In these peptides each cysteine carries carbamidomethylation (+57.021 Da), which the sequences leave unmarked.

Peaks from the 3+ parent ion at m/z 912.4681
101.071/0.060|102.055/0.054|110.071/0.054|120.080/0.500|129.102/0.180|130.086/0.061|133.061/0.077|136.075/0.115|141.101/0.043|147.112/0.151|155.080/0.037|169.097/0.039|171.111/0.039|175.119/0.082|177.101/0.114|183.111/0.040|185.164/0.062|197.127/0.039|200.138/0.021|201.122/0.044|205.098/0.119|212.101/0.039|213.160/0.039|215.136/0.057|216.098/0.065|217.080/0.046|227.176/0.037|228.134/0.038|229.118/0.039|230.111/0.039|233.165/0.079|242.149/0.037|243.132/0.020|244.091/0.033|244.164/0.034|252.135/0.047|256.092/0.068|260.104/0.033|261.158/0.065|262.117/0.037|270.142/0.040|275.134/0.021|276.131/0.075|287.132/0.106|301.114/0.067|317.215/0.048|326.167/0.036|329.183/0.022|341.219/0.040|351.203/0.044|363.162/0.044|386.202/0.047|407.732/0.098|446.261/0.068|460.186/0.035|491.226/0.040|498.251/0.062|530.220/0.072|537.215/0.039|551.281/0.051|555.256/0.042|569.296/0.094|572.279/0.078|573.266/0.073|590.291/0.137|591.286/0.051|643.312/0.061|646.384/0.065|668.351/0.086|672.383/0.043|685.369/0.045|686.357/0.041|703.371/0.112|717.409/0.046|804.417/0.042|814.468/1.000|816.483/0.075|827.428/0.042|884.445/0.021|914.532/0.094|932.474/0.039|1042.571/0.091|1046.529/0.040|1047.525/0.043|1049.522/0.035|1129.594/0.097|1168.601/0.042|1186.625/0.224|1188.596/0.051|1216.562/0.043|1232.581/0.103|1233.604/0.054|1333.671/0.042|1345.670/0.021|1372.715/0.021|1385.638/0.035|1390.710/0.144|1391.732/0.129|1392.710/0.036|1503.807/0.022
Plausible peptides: {"GFASQVITQGNEIGFGSEVPATVEAVK": "99%"}
Mods: none; Precursor error: +0.4 ppm; Bonds covered: 20 of 26; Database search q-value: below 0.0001
Annotated peaks: {"101.071": "imm(Q)", "102.055": "imm(E)", "120.080": "imm(F)", "129.102": "y1-H2O+", "130.086": "y1-NH3+", "141.101": "internal PA-CO", "147.112": "y1+", "169.097": "internal PA", "171.111": "internal IG", "177.101": "a2+", "183.111": "internal TV-H2O", "185.164": "internal VI-CO", "197.127": "internal VP", "200.138": "internal QV-CO", "201.122": "internal TV", "205.098": "b2+", "212.101": "internal TQ-H2O", "213.160": "internal VI", "215.136": "internal IT", "216.098": "internal SQ", "217.080": "internal SE", "228.134": "internal QV", "229.118": "internal EV", "230.111": "internal TQ", "243.132": "internal EI", "244.091": "internal NE", "252.135": "internal PAT-H2O", "262.117": "internal GFG", "270.142": "internal PAT", "276.131": "b3+", "287.132": "internal ASQ", "301.114": "internal GNE", "317.215": "y3+", "326.167": "internal EVP", "363.162": "b4+", "386.202": "internal ASQV", "407.732": "y8++", "446.261": "y4+", "491.226": "b5+", "498.251": "internal PATVE", "572.279": "b6-H2O+", "573.266": "b6-NH3+", "590.291": "b6+", "646.384": "y6+", "685.369": "b7-H2O+", "686.357": "b7-NH3+", "703.371": "b7+", "717.409": "y7+", "804.417": "b8+", "814.468": "y8+", "932.474": "b9+", "1042.571": "y10+", "1129.594": "y11+", "1168.601": "y12-H2O+", "1186.625": "y12+", "1232.581": "b12+", "1333.671": "y13+", "1345.670": "b13+", "1372.715": "y14-H2O+", "1385.638": "b14-NH3+", "1390.710": "y14+", "1503.807": "y15+"}

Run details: Derived from Arabidopsis thaliana. The study asks how heat stress changes the nuclear proteome of Arabidopsis seedlings. Nuclei were isolated from 15-day-old Col-0 seedlings at 22 °C, after 37 °C for 4 h or 24 h, and after 24 h recovery at 22 °C, with three biological replicates each, and analysed by label-free quantification. Enzymatic digestion was performed using trypsin. Tandem mass spectra were obtained on Q Exactive Plus.